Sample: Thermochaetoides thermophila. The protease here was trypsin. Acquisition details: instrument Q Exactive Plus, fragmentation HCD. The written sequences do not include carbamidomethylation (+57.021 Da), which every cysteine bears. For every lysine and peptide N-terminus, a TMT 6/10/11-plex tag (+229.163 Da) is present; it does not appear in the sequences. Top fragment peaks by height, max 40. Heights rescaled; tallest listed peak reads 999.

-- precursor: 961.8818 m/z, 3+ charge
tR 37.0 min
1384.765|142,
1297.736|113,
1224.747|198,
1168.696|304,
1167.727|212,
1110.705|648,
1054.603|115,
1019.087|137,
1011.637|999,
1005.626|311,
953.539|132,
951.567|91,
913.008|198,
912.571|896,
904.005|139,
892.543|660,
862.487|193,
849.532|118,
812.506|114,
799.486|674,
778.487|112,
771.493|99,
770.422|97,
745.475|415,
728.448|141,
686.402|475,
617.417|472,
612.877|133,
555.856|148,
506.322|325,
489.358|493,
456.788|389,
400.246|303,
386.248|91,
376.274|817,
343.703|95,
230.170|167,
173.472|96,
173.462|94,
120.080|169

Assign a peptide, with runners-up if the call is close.
TLQNILVVGGFGASEYLFQQIK (confidence 0.99)

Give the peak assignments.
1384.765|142 y9,
1297.736|113 y8,
1224.747|198 b10,
1168.696|304 y7,
1167.727|212 b9,
1110.705|648 b8,
1054.603|115 unknown,
1019.087|137 unknown,
1011.637|999 b7,
1005.626|311 y6,
953.539|132 unknown,
951.567|91 unknown,
913.008|198 unknown,
912.571|896 b6,
904.005|139 unknown,
892.543|660 y5,
862.487|193 unknown,
849.532|118 unknown,
812.506|114 unknown,
799.486|674 b5,
778.487|112 unknown,
771.493|99 a5,
770.422|97 unknown,
745.475|415 y4,
728.448|141 y4-17,
686.402|475 b4,
617.417|472 y3,
612.877|133 unknown,
555.856|148 unknown,
506.322|325 unknown,
489.358|493 y2,
456.788|389 unknown,
400.246|303 unknown,
386.248|91 unknown,
376.274|817 y1,
343.703|95 unknown,
230.170|167 tag ion,
173.472|96 unknown,
173.462|94 unknown,
120.080|169 immonium F

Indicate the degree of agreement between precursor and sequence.
Expected m/z 961.8843; deviation -2.6 ppm.

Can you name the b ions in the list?
b4, b5, b6, b7, b8, b9 and b10.

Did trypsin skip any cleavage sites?
Missed sites: 0.

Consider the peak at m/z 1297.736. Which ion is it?
The ion at m/z 1297.736 is y8, corresponding to the last 8 residues (EYLFQQIK), charge 1+.